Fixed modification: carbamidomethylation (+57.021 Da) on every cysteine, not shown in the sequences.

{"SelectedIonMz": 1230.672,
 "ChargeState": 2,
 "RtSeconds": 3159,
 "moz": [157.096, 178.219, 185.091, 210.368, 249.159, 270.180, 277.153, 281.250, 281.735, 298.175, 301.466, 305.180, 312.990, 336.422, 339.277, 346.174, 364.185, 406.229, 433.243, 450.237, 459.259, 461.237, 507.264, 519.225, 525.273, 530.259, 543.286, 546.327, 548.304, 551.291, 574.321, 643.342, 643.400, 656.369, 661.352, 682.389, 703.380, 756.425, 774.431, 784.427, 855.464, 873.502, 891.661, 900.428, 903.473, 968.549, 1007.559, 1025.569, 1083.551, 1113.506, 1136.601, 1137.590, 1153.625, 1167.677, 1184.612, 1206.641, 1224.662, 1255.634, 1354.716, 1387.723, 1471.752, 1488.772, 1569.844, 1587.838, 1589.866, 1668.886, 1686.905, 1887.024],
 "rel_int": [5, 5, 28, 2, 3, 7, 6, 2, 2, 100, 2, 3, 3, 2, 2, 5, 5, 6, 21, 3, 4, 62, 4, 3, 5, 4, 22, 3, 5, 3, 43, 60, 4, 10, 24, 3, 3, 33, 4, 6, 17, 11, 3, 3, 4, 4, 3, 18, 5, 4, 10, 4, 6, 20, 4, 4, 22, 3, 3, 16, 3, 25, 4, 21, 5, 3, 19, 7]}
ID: (+26)-SALYLSIVVTYAQGLAQLHTASK (confidence 0.90)
Explained intensity: 85% | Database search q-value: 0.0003 | From protein: 6-phosphogluconate dehydrogenase, decarboxylating (Fjoh_4799, A5FAH3) | Protein's organism: Flavobacterium johnsoniae
Interpreted peaks:
mz,ion
157.096,a2
185.091,b2
249.159,internal-LY-CO
270.180,a3
277.153,internal-LY
298.175,b3
305.180,y3
346.174,internal-YLS-H2O
364.185,internal-YLS
406.229,y4
433.243,a4
461.237,b4
525.273,y5-H2O
543.286,y5
546.327,a5
574.321,b5
643.342,b6-H2O
656.369,y6
661.352,b6
756.425,b7-H2O
774.431,b7
784.427,y7
855.464,y8
873.502,b8
968.549,y9
1007.559,y10-H2O
1025.569,y10
1136.601,y11-NH3
1153.625,y11
1206.641,y12-H2O
1224.662,y12
1387.723,y13
1471.752,y14-NH3
1488.772,y14
1587.838,y15
1668.886,y16-H2O
1686.905,y16
1887.024,y18

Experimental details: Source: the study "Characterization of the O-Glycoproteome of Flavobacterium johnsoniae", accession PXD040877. In terms of species, the sample is from Flavobacterium johnsoniae UW101. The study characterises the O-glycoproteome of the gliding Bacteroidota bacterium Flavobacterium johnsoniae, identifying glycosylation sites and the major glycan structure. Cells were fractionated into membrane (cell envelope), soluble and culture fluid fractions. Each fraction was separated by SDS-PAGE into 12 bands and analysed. Sample details: strain: UW101; material: soluble fraction; extract: SDS-PAGE gel bands, trypsin digest. Digest: trypsin. Instrument for these spectra: Orbitrap Fusion Lumos.